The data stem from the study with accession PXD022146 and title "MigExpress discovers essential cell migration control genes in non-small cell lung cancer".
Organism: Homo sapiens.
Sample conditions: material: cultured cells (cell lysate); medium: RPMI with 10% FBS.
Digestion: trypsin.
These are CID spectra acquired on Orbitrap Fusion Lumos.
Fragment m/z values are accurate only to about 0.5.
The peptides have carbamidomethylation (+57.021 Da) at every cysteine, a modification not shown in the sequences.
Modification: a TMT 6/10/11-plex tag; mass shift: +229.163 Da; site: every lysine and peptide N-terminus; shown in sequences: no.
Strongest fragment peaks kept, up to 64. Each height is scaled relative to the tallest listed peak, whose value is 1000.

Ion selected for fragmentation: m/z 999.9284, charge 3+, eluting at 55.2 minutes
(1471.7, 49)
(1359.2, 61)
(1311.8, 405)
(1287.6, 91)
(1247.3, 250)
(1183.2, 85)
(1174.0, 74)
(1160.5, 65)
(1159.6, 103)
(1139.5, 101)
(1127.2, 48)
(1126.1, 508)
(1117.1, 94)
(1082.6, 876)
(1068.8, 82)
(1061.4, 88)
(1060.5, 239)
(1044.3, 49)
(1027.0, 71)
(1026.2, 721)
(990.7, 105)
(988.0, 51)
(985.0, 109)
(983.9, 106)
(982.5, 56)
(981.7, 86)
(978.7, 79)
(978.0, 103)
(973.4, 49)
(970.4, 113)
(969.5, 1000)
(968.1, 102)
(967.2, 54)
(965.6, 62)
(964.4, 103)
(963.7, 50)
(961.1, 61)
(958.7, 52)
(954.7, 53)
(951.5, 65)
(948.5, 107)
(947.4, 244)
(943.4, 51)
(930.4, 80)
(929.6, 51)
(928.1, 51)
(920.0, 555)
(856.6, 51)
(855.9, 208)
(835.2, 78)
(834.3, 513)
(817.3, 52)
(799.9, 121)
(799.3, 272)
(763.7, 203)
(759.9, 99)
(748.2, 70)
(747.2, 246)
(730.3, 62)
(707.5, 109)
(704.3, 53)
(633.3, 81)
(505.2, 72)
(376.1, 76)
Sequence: EMPVKVEAAIALQVLISNQEK (high, 99%)
Monoisotopic mass: 2996.7553 Da
Share of listed intensity explained: 78%
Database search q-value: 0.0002
Protein's organism: Homo sapiens
Observed mass: 2996.763 Da
Residues the ladder does not order: E1-K5, V6-A9
Explained peaks:
m/z 376.1: y_1
m/z 505.2: y_2
m/z 633.3: y_3
m/z 747.2: y_4
m/z 834.3: y_5
m/z 947.4: y_6
m/z 1060.5: y_7
m/z 1159.6: y_8
m/z 1287.6: y_9
m/z 1471.7: y_11
m/z 978.0: y_16++
m/z 707.5: b_9++
m/z 763.7: b_10++
m/z 799.3: b_11++
m/z 855.9: b_12++
m/z 920.0: b_13++
m/z 969.5: b_14++
m/z 1026.2: b_15++
m/z 1082.6: b_16++
m/z 1126.1: b_17++
m/z 1183.2: b_18++
m/z 1247.3: b_19++
m/z 1311.8: b_20++
m/z 730.3: y_4-NH3
m/z 817.3: y_5-NH3
m/z 930.4: y_6-NH3
m/z 1117.1: b_17-H2O++
m/z 1174.0: b_18-H2O++
m/z 748.2: y_4 13C
m/z 835.2: y_5 13C
m/z 948.5: y_6 13C
m/z 1061.4: y_7 13C
m/z 1160.5: y_8 13C